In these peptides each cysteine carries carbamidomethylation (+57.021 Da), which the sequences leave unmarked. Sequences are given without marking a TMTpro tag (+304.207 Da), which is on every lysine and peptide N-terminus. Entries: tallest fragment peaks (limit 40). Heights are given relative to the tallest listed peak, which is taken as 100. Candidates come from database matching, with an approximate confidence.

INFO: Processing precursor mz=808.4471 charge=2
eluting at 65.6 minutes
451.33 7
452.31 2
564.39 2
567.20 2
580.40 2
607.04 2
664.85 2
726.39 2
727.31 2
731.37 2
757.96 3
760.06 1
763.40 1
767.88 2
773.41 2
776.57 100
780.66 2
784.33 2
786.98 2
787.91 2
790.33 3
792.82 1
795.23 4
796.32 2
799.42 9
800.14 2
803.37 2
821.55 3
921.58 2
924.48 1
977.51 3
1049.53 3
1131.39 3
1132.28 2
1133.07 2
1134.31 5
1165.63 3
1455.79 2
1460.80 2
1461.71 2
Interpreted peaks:
451.33 y1 +K
564.39 y2 +L
821.55 y4 +EQ
1049.53 y6 +LD
795.23 b4
1165.63 b7 +EQL
799.42 prec-H2O(2+)
796.32 b4 iso1
ID: M[+15.9949]DLDEQLK
Estimated confidence: 0.99
Also possible: nothing close
Monoisotopic mass: 1614.8784 Da | Bond coverage: 4 of 7 | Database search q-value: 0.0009 | Protein match: Transcription elongation factor SPT5 (SUPT5H, O00267) | Residues whose order the peaks leave open: M1-D2, L3-D4, E5-Q6

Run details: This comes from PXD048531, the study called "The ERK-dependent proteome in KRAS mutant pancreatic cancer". The specimen is from Homo sapiens. The sample: material: cultured cells; health: pancreatic ductal adenocarcinoma (KRAS mutant); extract: total peptides (global proteome); multiplexed conditions: SCH772984 1 uM vs vehicle (DMSO), 1 h and 24 h; fraction: 16. Digestion of the proteins employed trypsin. Which instrument and fragmentation? Orbitrap Fusion Lumos and CID. Fragment m/z values are accurate only to about 0.5.